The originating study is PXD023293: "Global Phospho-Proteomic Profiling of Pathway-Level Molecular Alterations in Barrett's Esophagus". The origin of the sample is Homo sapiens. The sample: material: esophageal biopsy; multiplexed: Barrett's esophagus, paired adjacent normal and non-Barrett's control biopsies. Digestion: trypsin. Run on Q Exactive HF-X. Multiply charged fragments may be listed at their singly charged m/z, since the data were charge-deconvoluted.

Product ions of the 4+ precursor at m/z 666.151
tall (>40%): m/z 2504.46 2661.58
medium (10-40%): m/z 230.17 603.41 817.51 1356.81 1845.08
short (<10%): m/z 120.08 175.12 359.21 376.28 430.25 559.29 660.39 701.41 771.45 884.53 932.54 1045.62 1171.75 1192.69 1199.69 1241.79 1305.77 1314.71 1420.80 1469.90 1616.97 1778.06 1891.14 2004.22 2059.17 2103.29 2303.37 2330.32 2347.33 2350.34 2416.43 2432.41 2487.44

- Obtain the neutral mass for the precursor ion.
  2660.575 Da = 4 × (m/z − 1.00728).

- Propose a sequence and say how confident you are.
  [+229.1629]-EAEVLLK[+229.1629]DLFLDVDK[+229.1629]AR (confident, 99%)

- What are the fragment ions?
  120.08 [imm(F)] | 175.12 [y1+] | 230.17 [tag ion] | 359.21 [b1+] | 430.25 [b2+] | 559.29 [b3+] | 603.41 [y3+] | 701.41 [y4-NH3+] | 771.45 [b5+] | 817.51 [y5+] | 884.53 [b6+] | 932.54 [y6+] | 1045.62 [y7+] | 1192.69 [y8+] | 1241.79 [b7+] | 1305.77 [y9+] | 1356.81 [b8+] | 1420.80 [y10+] | 1469.90 [b9+] | 1616.97 [b10+] | 1778.06 [y11+] | 1845.08 [b12+] | 1891.14 [y12+] | 2004.22 [y13+] | 2059.17 [b14+] | 2103.29 [y14+] | 2303.37 [y16+] | 2416.43 [b15+] | 2661.58 [parent+]

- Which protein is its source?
  Envoplakin-like protein (EVPLL, A8MZ36), residues 44 to 60; number of other genes with the same peptide: 1.